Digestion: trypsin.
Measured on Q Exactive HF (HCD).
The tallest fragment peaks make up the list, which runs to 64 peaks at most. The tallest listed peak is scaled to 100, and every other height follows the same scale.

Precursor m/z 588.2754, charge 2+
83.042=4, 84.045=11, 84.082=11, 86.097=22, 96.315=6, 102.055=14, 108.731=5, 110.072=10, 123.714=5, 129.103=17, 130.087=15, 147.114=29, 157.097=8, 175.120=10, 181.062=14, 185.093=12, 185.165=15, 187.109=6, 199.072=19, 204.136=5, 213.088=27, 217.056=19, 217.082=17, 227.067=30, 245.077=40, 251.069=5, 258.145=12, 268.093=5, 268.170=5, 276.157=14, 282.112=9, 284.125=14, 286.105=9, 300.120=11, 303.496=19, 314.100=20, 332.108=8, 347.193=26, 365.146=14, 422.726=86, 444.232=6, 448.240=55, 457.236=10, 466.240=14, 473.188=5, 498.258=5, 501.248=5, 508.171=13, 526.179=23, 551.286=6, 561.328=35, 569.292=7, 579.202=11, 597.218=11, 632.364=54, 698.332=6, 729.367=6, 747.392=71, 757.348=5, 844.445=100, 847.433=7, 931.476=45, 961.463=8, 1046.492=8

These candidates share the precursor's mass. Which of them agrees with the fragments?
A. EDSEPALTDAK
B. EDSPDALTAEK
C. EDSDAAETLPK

Result: B, EDSPDALTAEK.

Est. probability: 99%
Assignments: 84.045 is Imm-E-H2O; 84.082 is Imm-K-NH3; 86.097 is Imm-L/I; 102.055 is a1; 129.103 is y1-H2O; 130.087 is y1-NH3; 147.114 is y1; 157.097 is SP-CO internal; 185.093 is SP internal; 213.088 is PD internal; 217.082 is a2; 227.067 is b2-H2O; 245.077 is b2; 258.145 is y2-H2O; 276.157 is y2; 282.112 is DSP-H2O internal; 284.125 is PDA internal; 300.120 is DSP internal; 314.100 is b3-H2O; 332.108 is b3; 347.193 is y3; 422.726 is y8++; 448.240 is y4; 457.236 is y9-H2O++; 466.240 is y9++; 498.258 is PDALT internal; 526.179 is b5-H2O; 561.328 is y5; 569.292 is PDALTA internal; 597.218 is b6-H2O; 632.364 is y6; 747.392 is y7; 844.445 is y8; 931.476 is y9; 1046.492 is y10